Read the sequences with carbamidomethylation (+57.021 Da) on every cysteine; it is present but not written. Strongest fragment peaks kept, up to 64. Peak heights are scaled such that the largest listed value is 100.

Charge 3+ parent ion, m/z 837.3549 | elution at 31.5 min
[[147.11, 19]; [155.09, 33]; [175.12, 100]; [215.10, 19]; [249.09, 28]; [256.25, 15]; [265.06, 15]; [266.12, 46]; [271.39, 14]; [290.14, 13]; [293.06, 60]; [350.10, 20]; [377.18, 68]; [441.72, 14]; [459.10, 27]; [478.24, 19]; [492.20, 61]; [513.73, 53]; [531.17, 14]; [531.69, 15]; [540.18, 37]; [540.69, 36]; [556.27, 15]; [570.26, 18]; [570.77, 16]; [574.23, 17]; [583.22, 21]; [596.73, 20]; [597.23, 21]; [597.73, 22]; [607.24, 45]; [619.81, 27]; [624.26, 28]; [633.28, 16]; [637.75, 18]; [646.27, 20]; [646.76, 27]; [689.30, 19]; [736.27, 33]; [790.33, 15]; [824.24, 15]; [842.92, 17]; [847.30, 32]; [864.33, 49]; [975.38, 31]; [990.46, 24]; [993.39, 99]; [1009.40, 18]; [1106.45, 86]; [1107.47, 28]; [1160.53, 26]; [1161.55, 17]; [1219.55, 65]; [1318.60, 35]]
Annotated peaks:
y1	175.12
b2-17	249.09
b2	266.12
y2	290.14
y3	377.18
y4	492.20
b10-18^2	531.17
b10^2	540.18
b11^2	596.73
b11^2 isotope	597.23
b11^2 2nd isotope	597.73
y5	607.24
b12-17^2	637.75
b12^2	646.27
y6	736.27
y7-17	847.30
y7	864.33
y8-18	975.38
y8	993.39
y9	1106.45
y10	1219.55
y11	1318.60
Match: HQHGSHGGLDIVIIEQEDDSDR + an iron(III) ion in place of three protons (+52.911 Da) (site open) [0.90]
Protein match: Semenogelin-1 (SEMG1, P04279); Species: Homo sapiens

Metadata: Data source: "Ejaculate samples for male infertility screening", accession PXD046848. The sample comes from Homo sapiens. The study compares the proteome of whole ejaculate with the proteomes of seminal plasma and spermatozoa separated from the same ejaculate. The aim is to judge whether ejaculate can serve as a simple specimen for protein markers of male fertility. Semen came from three healthy normozoospermic fertile donors; each fraction was measured by label-free shotgun proteomics with technical replicate injections. Proteolysis: trypsin. Measurements were performed with Q Exactive HF as the instrument.